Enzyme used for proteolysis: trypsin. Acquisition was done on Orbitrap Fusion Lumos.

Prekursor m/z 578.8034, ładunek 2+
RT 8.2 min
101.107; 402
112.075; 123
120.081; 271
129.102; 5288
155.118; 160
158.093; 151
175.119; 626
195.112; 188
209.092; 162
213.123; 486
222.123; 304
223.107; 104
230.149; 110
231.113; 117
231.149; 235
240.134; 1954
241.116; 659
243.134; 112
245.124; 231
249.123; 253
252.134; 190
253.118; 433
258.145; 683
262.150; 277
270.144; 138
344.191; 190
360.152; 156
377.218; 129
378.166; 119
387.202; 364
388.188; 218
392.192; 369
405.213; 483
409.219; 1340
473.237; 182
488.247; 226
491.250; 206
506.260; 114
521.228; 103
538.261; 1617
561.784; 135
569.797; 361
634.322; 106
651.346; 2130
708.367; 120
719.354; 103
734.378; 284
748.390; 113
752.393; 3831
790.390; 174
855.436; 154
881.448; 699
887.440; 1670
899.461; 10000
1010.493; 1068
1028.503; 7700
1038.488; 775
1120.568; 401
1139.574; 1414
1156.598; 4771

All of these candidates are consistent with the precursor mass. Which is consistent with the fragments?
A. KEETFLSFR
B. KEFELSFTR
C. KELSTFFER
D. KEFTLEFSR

KEFTLEFSR, choice D. Matched b and y ions by option: 6 for A, 8 for B, 4 for C and 12 for D.

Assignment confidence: near certain
Identified fragments:
ion	m/z
y1	175.119
y2	262.150
y3	409.219
y4	538.261
y5	651.346
y6	752.393
y7	899.461
y8	1028.503
b2	258.145
b3	405.213
b4	506.260
b6	748.390
y1-NH3	158.093
y2-NH3	245.124
y3-NH3	392.192
y5-NH3	634.322
y6-H2O	734.378
y7-H2O	881.448
y8-H2O	1010.493
b2-H2O	240.134
b2-NH3	241.116
b3-H2O	387.202
b3-NH3	388.188
b4-H2O	488.247
a1	101.107
a2	230.149
a3	377.218
parent-H2O++	569.797
parent	1156.598
int. FT-H2O	231.113
int. LE	243.134
int. FT	249.123
int. EFT-H2O	360.152
int. EFT	378.166
int. EFTL	491.250
imm. F	120.081